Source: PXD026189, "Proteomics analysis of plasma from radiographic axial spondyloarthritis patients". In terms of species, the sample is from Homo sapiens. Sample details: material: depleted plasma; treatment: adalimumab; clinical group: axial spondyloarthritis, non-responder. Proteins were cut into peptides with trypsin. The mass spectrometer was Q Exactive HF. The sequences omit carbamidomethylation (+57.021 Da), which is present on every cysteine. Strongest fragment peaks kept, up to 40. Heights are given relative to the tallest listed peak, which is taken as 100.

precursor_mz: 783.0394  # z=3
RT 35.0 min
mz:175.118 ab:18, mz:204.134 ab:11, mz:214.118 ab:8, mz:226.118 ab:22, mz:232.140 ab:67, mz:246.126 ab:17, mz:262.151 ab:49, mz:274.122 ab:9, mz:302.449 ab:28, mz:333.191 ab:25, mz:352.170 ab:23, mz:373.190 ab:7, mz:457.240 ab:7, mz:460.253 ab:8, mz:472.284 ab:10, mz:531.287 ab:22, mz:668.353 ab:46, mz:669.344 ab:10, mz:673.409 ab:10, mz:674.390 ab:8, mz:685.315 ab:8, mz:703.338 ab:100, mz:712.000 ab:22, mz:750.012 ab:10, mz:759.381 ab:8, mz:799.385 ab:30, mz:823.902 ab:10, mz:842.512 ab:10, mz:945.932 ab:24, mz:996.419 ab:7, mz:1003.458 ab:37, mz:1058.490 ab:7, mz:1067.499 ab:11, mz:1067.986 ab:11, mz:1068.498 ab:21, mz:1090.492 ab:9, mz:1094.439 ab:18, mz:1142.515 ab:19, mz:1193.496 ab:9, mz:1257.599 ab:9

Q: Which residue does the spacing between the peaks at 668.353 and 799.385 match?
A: Here the gap is 131.032, a match for methionine (M) with its residue mass of 131.040.

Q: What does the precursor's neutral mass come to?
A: Evaluating 3 × (m/z − 1.00728) gives 2346.096 Da.

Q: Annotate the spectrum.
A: y1 +R 175.118 | y2 +G 232.140 | y4 +IN[Deamidated] 460.253 | y5 +A 531.287 | y6 +H 668.353 | y7 +M 799.385 | y11 1257.599 | y13^2 +FI 759.381 | y14^2 +E 823.902 | y16^2 +DE 945.932 | y17^2 +D 1003.458 | y18^2 +K 1067.499 | y18^3 712.000 | y19^3 +N 750.012 | b2 +VN 214.118 | b4 +KD 457.240 | b9 1090.492 | b18^2 1058.490

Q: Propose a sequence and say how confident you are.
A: VNKDDEEFIESNKMHAIN[Deamidated]GR
Match confidence: near certain
Runners-up: -